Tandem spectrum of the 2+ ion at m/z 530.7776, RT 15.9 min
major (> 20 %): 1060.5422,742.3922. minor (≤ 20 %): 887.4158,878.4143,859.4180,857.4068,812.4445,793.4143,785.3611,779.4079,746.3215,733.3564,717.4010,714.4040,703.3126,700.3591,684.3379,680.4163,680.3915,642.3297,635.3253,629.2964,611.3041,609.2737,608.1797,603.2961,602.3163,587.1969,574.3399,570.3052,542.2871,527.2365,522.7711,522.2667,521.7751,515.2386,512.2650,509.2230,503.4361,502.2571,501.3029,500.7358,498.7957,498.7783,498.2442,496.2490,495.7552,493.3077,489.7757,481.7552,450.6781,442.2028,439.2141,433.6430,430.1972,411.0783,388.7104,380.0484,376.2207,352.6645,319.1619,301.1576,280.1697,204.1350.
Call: none found
Observed mass: 1059.541 Da

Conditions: Species: Caulobacter vibrioides NA1000. Experimental condition: strain: NA1000; material: whole cells. Proteolysis: trypsin. Instrument = timsTOF Pro.